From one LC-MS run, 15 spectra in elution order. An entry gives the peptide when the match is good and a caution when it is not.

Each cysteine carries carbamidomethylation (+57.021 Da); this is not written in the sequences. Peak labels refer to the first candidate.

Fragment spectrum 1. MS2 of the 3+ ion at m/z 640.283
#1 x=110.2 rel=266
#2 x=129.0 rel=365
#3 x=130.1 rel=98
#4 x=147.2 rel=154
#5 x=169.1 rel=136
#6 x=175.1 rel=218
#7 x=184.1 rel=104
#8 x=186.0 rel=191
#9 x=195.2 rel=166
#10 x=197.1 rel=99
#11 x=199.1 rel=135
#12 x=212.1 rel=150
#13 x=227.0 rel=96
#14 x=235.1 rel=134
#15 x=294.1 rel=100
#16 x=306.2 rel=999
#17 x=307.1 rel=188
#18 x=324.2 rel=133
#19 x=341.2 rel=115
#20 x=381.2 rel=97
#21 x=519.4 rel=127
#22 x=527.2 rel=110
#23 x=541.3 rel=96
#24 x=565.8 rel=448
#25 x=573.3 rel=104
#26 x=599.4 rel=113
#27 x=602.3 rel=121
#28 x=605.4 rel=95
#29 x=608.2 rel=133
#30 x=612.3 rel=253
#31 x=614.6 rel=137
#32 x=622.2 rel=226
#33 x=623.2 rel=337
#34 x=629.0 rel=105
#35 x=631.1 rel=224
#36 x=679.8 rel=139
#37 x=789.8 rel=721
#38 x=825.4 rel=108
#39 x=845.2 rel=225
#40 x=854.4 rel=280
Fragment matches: [(306.2, "y(2)"), (789.8, "y(13)++"), (565.8, "y(9)++"), (623.2, "y(10)++"), (854.4, "y(14)++"), (110.2, "immonium H"), (631.1, "b(11)++"), (175.1, "y(1)"), (195.2, "b(2)-NH3"), (212.1, "b(2)"), (679.8, "y(11)++"), (324.2, "b(3)-NH3"), (341.2, "b(3)"), (527.2, "y(13)+++"), (184.1, "a(2)"), (381.2, "b(4)-NH3")]
Proposed peptide: NPEGYIN(+0.98)GREEHTDMR - low / NPEGYINGR(+0.98)EEHTDMR - very low
These differ only in where the modification sits.

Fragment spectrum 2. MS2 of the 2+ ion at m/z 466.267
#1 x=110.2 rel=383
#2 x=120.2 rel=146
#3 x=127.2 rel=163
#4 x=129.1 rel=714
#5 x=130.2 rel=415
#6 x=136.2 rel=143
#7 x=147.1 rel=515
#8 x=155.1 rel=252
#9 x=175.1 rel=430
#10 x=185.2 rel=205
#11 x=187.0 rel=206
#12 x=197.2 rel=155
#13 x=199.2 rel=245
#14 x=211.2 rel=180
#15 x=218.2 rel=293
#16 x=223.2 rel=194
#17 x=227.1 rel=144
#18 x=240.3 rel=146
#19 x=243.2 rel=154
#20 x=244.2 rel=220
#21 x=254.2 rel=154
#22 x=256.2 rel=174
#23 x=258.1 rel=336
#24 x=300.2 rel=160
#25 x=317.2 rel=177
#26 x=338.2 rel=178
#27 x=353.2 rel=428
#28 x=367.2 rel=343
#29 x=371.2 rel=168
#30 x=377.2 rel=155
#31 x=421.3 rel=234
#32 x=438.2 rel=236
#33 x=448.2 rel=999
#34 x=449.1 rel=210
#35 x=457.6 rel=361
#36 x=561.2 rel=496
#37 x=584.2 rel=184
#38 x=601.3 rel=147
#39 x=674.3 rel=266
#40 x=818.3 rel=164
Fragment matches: [(129.1, "y(1)-H2O"), (147.1, "y(1)"), (457.6, "parent-H2O++"), (218.2, "y(2)"), (155.1, "b(1)"), (584.2, "b(5)-NH3"), (371.2, "a(3)"), (127.2, "a(1)"), (601.3, "b(5)"), (240.3, "a(2)")]
Proposed peptide: (+26.02)-KLMDSIAK - very low

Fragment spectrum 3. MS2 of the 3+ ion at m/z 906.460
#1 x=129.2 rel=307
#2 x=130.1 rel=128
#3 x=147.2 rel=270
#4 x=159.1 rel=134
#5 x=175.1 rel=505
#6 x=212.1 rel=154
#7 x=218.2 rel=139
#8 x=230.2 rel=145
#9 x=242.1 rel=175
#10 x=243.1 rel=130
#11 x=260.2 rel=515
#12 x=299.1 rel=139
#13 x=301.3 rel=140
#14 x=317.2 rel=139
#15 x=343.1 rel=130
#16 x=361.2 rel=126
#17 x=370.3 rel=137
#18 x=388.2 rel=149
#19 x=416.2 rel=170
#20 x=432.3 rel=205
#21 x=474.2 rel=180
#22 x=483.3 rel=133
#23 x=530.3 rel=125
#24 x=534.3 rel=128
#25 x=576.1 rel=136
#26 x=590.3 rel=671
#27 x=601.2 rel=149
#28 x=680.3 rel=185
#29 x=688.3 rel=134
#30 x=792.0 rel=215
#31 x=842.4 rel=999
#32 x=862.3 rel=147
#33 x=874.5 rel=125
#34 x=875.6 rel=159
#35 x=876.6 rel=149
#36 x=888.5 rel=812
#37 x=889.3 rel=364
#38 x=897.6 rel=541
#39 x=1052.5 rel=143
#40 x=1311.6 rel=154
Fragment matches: [(842.4, "y(6)"), (175.1, "y(1)"), (432.3, "b(4)"), (212.1, "b(2)-H2O"), (230.2, "b(2)"), (1052.5, "y(8)-NH3"), (317.2, "b(3)"), (299.1, "b(3)-H2O"), (159.1, "immonium W"), (343.1, "y(2)-H2O"), (361.2, "y(2)"), (874.5, "b(16)++")]
Proposed peptide: TQSDELERTLTFIGGVKENTHWR - fairly high

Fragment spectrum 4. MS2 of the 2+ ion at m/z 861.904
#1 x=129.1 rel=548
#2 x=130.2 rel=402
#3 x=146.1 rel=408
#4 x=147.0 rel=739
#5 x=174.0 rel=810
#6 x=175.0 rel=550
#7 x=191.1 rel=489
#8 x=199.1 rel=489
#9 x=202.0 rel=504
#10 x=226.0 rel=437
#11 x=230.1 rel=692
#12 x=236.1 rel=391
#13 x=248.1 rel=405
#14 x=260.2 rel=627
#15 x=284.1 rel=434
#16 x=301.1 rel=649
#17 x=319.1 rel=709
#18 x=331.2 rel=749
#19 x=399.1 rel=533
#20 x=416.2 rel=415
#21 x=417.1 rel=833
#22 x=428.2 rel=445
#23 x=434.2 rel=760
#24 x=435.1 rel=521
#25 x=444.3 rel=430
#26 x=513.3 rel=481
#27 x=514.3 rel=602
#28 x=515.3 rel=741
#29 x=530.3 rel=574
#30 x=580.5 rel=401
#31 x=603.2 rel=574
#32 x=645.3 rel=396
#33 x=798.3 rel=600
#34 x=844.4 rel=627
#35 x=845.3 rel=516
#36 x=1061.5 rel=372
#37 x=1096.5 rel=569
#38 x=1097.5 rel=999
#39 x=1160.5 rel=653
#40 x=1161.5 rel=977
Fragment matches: [(530.3, "y(4)"), (226.0, "b(2)-H2O"), (416.2, "y(3)"), (645.3, "y(5)"), (1061.5, "y(9)")]
Proposed peptide: GWAAADSTDTVDNLQR isolated at M+3 - medium

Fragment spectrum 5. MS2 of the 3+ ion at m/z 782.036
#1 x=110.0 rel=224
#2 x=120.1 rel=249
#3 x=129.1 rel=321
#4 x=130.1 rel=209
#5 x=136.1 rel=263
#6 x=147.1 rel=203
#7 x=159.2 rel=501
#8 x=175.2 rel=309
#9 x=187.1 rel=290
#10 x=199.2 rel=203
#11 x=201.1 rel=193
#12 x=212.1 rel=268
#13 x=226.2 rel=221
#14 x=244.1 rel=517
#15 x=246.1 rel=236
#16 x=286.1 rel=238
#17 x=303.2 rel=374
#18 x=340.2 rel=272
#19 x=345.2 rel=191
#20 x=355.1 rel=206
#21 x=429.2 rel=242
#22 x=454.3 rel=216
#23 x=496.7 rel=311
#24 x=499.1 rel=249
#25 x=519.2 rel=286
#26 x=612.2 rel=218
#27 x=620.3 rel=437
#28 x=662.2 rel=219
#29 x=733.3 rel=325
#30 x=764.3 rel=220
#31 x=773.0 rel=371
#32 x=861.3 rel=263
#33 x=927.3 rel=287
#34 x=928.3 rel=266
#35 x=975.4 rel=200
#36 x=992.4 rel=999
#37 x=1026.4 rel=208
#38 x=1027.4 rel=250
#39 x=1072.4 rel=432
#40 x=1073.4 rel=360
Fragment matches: [(620.3, "y(5)"), (1072.4, "y(9)"), (303.2, "y(2)"), (773.0, "y(13)++"), (1073.4, "y(9) M+1"), (733.3, "y(6)"), (175.2, "y(1)"), (927.3, "b(10)"), (519.2, "y(4)"), (861.3, "y(7)"), (429.2, "b(4)"), (286.1, "y(2)-NH3"), (1026.4, "b(11)"), (199.2, "b(2)"), (975.4, "y(8)")]
Proposed peptide: TPTEPSAGGEVMNPNQLTSEQR isolated at M+1 - high

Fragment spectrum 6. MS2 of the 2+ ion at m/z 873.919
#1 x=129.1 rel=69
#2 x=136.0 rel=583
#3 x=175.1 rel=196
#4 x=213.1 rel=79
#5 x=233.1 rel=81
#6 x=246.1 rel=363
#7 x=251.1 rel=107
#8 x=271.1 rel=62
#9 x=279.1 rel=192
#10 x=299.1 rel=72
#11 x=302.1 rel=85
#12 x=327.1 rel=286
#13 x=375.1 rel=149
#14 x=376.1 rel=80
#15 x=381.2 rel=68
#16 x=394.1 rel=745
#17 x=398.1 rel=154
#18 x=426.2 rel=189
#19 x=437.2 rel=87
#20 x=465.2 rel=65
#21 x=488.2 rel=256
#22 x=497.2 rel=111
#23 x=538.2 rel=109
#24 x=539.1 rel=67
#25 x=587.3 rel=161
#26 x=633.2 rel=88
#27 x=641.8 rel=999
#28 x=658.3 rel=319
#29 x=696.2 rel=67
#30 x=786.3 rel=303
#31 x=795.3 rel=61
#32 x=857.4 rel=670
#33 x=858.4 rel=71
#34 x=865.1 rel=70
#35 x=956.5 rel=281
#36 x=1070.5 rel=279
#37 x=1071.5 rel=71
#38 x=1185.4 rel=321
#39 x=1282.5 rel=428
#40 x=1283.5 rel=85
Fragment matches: [(641.8, "y(12)++"), (394.1, "b(3)"), (857.4, "y(8)"), (1282.5, "y(12)"), (246.1, "y(2)"), (1185.4, "y(11)"), (658.3, "y(6)"), (786.3, "y(7)"), (956.5, "y(9)"), (1070.5, "y(10)"), (488.2, "y(4)"), (175.1, "y(1)"), (279.1, "b(2)"), (587.3, "y(5)"), (375.1, "y(3)"), (251.1, "a(2)"), (437.2, "a(4)"), (1283.5, "y(12) M+1"), (858.4, "y(8) M+1"), (865.1, "parent-H2O++"), (465.2, "b(4)")]
Proposed peptide: YDDAPN(+0.98)NVAQAVIEAR - very low / YDDAPNN(+0.98)VAQAVIEAR - very low
These differ only in where the modification sits.

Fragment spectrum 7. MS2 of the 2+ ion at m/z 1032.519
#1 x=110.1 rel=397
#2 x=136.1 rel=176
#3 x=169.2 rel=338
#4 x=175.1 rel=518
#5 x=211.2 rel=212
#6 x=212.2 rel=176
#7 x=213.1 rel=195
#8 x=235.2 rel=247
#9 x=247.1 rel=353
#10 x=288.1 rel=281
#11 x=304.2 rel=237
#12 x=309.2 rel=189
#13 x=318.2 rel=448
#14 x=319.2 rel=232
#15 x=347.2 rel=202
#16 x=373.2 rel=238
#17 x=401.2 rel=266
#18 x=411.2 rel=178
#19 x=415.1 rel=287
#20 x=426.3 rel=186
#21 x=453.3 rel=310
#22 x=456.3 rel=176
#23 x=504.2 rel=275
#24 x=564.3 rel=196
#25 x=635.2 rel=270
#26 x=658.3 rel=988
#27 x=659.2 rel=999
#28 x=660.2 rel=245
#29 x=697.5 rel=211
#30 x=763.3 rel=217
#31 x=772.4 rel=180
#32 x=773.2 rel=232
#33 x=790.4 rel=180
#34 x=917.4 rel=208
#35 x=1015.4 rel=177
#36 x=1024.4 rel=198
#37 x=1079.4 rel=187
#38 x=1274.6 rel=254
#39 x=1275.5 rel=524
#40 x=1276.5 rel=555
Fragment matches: [(658.3, "y(6)"), (175.1, "y(1)"), (318.2, "b(3)"), (110.1, "immonium H"), (247.1, "b(2)"), (288.1, "y(2)"), (635.2, "b(6)-H2O"), (1274.6, "y(12)"), (773.2, "y(7)"), (697.5, "y(13)-H2O++"), (917.4, "y(9)"), (1024.4, "parent-NH3++"), (790.4, "b(7)"), (772.4, "b(7)-H2O"), (136.1, "immonium Y")]
Proposed peptide: VFAYATHPIFSGN(+0.98)AANNLR - medium / VFAYATHPIFSGNAANN(+0.98)LR - very low
These differ only in where the modification sits.

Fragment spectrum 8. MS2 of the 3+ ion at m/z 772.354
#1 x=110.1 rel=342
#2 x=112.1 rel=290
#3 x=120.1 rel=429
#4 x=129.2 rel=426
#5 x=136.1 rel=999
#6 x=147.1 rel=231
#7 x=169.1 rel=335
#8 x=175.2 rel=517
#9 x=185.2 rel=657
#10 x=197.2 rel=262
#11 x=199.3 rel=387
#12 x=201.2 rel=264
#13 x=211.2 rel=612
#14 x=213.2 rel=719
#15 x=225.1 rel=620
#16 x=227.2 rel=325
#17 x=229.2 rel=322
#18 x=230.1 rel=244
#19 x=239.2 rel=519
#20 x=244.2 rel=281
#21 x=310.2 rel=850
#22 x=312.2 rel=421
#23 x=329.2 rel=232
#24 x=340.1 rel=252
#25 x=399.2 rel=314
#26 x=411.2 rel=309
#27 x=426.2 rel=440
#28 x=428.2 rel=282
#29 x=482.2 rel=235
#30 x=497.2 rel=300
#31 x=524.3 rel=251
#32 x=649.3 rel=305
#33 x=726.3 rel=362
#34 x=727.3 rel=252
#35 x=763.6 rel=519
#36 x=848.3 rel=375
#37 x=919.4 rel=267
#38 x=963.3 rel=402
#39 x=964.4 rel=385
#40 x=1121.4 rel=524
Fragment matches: [(136.1, "immonium Y"), (649.3, "y(12)++"), (201.2, "y(2)-NH3"), (147.1, "y(1)")]
Proposed peptide: YAYQYGDGVAKDSAQANMYAK isolated at M+1 - low

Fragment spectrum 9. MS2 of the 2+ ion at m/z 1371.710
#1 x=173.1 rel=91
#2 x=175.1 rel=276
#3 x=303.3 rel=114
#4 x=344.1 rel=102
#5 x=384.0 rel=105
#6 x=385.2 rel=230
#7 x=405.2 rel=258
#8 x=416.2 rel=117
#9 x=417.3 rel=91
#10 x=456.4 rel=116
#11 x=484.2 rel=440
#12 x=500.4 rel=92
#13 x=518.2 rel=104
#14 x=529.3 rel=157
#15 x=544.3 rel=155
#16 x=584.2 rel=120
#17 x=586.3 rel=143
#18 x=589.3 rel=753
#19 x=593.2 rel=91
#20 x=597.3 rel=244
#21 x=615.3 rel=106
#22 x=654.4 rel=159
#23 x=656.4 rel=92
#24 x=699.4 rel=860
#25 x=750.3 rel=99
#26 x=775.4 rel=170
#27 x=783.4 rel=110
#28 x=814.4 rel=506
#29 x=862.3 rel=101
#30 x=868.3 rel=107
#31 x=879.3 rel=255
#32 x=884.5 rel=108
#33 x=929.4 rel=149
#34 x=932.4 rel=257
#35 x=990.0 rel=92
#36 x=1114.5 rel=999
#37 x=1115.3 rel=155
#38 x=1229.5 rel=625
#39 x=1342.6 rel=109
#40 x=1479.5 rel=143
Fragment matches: [(1114.5, "y(10)"), (699.4, "y(6)"), (1229.5, "y(11)"), (814.4, "y(7)"), (175.1, "y(1)"), (405.2, "b(4)-H2O"), (932.4, "y(17)++"), (879.3, "b(8)"), (529.3, "y(4)"), (1115.3, "y(10) M+1"), (929.4, "y(8)"), (586.3, "y(5)"), (416.2, "y(3)"), (303.3, "y(2)"), (1342.6, "y(12)"), (518.2, "b(5)-H2O"), (862.3, "b(8)-NH3"), (990.0, "y(18)++"), (173.1, "b(2)")]
Proposed peptide: ATYSINNDGITLHLN(+0.98)GKDDLGLIQR - high

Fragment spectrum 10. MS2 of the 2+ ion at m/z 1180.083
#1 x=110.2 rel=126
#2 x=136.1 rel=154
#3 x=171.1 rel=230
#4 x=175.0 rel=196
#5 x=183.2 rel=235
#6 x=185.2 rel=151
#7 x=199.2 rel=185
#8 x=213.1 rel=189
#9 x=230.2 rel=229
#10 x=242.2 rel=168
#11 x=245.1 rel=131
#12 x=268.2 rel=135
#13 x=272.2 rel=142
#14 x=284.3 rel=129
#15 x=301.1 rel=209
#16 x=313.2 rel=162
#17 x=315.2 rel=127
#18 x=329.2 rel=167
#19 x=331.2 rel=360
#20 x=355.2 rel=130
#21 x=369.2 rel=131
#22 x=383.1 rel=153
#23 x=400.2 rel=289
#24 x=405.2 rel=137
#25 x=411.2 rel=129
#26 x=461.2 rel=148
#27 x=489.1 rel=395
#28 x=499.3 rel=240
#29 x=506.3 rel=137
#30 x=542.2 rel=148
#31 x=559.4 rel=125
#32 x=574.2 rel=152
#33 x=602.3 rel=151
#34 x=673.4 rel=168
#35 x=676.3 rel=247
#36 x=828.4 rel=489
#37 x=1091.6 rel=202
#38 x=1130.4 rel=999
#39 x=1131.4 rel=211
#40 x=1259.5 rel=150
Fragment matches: [(1130.4, "y(10) or y(20)++"), (489.1, "y(3)-NH3"), (400.2, "a(4)"), (676.3, "y(5)"), (499.3, "b(5)"), (171.1, "a(2)"), (175.0, "y(1)"), (199.2, "b(2)"), (602.3, "y(4)-NH3"), (1259.5, "y(11)"), (506.3, "y(3)"), (411.2, "b(4)-NH3")]
Proposed peptide: VVDNAPDFEIEPGSNVGLW(+31.99)IR - low

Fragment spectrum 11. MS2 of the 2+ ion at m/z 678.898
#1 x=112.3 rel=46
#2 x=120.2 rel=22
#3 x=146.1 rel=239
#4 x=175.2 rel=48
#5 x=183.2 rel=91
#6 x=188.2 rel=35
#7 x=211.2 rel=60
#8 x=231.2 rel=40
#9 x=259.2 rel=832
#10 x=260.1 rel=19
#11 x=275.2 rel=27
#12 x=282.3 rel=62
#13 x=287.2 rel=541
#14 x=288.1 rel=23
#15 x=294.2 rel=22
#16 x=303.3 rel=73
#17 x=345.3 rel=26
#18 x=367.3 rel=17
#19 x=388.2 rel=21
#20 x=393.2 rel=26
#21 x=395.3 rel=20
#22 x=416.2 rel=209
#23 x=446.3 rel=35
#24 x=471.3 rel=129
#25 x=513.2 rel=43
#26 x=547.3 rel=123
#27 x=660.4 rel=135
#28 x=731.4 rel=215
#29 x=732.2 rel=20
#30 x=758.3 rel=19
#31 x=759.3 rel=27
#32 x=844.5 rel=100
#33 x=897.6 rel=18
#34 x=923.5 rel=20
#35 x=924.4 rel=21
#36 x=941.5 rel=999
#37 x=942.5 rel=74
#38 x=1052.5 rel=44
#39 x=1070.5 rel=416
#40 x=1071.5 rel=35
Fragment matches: [(941.5, "y(9)"), (259.2, "a(2)"), (287.2, "b(2)"), (1070.5, "y(10)"), (731.4, "y(7)"), (416.2, "b(3)"), (660.4, "y(6)"), (471.3, "y(9)++"), (547.3, "y(5)"), (844.5, "y(8)"), (942.5, "y(9) M+1"), (175.2, "y(1)"), (513.2, "b(4)"), (446.3, "y(4)"), (1071.5, "y(10) M+1"), (345.3, "y(3)"), (388.2, "a(3)"), (923.5, "y(9)-H2O"), (732.2, "y(7) M+1")]
Proposed peptide: (+26.02)-IFEPLALTTGIR - medium

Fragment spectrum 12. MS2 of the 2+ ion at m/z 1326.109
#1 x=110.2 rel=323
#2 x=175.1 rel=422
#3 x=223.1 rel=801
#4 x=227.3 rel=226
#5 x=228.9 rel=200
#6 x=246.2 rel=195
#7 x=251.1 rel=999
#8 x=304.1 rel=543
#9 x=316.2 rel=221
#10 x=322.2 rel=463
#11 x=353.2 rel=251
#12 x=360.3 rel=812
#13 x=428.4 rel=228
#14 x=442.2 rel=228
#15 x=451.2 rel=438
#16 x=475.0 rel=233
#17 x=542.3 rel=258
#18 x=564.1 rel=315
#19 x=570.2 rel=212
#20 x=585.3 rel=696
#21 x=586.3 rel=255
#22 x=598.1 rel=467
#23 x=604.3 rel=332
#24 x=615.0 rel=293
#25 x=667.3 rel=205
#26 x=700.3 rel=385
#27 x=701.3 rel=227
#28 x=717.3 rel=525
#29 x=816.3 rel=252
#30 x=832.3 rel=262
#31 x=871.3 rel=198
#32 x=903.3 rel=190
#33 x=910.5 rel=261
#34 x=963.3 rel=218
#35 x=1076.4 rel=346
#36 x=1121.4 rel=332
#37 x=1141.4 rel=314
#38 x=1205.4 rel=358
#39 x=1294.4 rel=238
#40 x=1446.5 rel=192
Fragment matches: [(251.1, "b(2)"), (360.3, "y(3)"), (223.1, "a(2)"), (304.1, "b(3)-H2O"), (717.3, "y(6)"), (598.1, "b(5)"), (322.2, "b(3)"), (451.2, "b(4)"), (175.1, "y(1)"), (700.3, "y(6)-NH3"), (1205.4, "b(9)"), (1076.4, "b(8)"), (1121.4, "y(10)"), (604.3, "y(5)"), (832.3, "y(7)"), (910.5, "b(15)++"), (816.3, "b(6)"), (475.0, "y(4)"), (701.3, "y(6)-NH3 M+1"), (963.3, "b(7)"), (570.2, "a(5)"), (246.2, "y(2)"), (1446.5, "y(13)"), (903.3, "y(8)")]
Proposed peptide: HLAEFW(+31.99)M(+15.99)LEPEVAFADLEDNAR - fairly high

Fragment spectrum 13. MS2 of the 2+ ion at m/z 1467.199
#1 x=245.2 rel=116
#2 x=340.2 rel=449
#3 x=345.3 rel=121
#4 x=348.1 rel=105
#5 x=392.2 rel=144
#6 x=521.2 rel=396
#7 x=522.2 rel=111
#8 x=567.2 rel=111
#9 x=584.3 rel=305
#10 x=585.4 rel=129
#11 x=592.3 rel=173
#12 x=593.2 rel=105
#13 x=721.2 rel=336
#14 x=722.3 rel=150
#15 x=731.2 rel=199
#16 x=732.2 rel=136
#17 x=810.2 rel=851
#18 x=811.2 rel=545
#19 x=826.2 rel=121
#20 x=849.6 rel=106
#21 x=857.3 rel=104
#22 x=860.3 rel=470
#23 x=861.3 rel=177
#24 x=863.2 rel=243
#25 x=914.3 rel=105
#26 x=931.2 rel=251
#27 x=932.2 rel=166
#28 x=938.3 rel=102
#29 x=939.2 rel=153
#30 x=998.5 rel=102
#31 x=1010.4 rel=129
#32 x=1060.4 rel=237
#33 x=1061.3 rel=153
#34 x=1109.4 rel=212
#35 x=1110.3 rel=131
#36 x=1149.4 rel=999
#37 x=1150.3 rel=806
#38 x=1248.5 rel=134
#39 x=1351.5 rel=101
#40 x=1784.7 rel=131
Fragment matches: [(810.2, "y(7)"), (811.2, "y(7) M+1"), (863.2, "b(8)"), (1109.4, "b(10)"), (1110.3, "b(10) M+1"), (1010.4, "b(9)"), (938.3, "y(8)"), (998.5, "b(18)++"), (1351.5, "b(12)")]
Proposed peptide: AEDAPEHLFVLEYAVVPN(+0.98)QPFFEAEA - very low / AEDAPEHLFVLEYAVVPNQPFFEAEA isolated at M+1 - very low

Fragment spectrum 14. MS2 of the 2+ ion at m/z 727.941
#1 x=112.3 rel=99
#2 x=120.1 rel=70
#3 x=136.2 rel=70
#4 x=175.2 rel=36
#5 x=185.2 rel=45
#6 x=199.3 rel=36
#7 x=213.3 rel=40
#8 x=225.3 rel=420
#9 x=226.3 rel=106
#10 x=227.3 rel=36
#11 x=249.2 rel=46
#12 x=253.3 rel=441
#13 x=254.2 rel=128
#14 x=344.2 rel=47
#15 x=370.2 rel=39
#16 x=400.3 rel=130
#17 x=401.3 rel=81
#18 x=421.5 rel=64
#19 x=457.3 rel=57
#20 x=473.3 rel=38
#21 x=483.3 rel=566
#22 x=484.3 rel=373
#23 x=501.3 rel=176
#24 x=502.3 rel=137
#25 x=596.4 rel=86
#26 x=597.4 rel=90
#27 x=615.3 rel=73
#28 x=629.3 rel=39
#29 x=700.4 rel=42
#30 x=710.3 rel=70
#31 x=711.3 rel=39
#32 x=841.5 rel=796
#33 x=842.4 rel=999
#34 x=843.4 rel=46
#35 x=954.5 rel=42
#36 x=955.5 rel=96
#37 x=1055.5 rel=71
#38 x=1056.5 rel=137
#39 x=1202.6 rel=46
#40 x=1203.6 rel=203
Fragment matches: [(841.5, "y(8)"), (483.3, "b(4)-H2O"), (253.3, "b(2)"), (225.3, "a(2)"), (501.3, "b(4)"), (400.3, "b(3)"), (112.3, "a(1)"), (597.4, "b(5)-NH3"), (596.4, "b(5)-H2O"), (1055.5, "y(10)"), (120.1, "immonium F"), (421.5, "y(8)++"), (1202.6, "y(11)"), (954.5, "y(9)"), (473.3, "a(4)"), (175.2, "y(1)")]
Proposed peptide: (+26.02)-LLFTIPALLNTGR - fairly high

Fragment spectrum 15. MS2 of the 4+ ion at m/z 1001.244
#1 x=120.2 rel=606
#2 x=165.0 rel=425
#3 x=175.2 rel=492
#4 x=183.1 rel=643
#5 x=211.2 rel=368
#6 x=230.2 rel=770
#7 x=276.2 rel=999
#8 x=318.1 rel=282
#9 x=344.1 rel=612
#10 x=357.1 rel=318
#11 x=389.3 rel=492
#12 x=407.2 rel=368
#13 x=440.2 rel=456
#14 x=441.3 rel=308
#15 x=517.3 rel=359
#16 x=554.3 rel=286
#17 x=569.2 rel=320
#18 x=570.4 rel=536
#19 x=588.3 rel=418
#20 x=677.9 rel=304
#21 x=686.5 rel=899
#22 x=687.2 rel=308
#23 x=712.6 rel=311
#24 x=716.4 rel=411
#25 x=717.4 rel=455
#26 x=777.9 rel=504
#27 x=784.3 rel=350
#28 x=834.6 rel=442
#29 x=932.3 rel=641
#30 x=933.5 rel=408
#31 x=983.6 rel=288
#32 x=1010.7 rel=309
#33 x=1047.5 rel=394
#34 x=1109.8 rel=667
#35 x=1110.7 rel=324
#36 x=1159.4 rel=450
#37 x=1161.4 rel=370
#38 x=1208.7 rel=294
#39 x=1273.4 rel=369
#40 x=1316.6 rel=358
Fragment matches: [(276.2, "y(2) or b(2)"), (686.5, "y(12)++"), (932.3, "y(8)"), (120.2, "immonium F"), (175.2, "y(1)"), (389.3, "y(3)"), (588.3, "y(5)"), (716.4, "y(6)"), (933.5, "y(8) M+1"), (1047.5, "y(9)"), (1161.4, "y(10)"), (517.3, "y(4)"), (1208.7, "a(11)")]
Proposed peptide: FQAANLQVHNIYAEYVHFADLNAPLNDSEQAQLTR isolated at M+1 - very low / FQAAN(+0.98)LQVHNIYAEYVHFADLNAPLNDSEQAQLTR - very low / FQ(+0.98)AANLQVHNIYAEYVHFADLNAPLNDSEQAQLTR - very low / FQAANLQ(+0.98)VHNIYAEYVHFADLNAPLNDSEQAQLTR - very low

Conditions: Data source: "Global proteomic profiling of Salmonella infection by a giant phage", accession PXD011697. The biological material was derived from Salmonella phage SPN3US. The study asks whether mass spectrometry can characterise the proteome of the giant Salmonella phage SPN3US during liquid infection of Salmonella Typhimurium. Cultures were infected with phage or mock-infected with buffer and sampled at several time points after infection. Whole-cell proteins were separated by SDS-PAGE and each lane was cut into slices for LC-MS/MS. Recorded for this sample: material: cells; medium: M9CA medium with glucose. The peptides come from proteins digested with trypsin. Spectrometer: Orbitrap Fusion Lumos. Fragment tolerance: 0.5 m/z.